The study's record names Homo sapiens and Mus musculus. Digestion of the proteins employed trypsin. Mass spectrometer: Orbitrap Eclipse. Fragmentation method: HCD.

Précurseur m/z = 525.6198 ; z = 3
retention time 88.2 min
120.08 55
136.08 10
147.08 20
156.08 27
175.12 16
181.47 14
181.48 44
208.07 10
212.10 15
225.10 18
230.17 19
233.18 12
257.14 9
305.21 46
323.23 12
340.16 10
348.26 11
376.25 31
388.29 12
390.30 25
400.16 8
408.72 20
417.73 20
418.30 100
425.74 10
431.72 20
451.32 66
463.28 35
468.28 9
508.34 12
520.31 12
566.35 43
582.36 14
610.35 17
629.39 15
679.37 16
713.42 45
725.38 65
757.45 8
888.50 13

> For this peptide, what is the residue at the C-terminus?
That is lysine (K).

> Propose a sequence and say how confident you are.
[TMTpro]-ASFN[Deamidated]HFDK[TMTpro] (99%)

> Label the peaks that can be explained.
451.32 is y1 | 566.35 is y2 | 713.42 is y3 | 425.74 is y4++ | 376.25 is b1 | 463.28 is b2 | 610.35 is b3 | 725.38 is b4 | 431.72 is b5++ | 348.26 is a1 | 582.36 is a3 | 400.16 is internal-FN[Deamidated]H | 120.08 is Imm-F | 305.21 is whole tag

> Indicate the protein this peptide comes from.
Alpha-actinin-4 (ACTN4, O43707, Homo sapiens), residues 772 to 779 (not unique: other genes encoding it, 1).

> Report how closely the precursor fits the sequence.
m/z calculated: 525.6201. Resulting error: -0.6 ppm.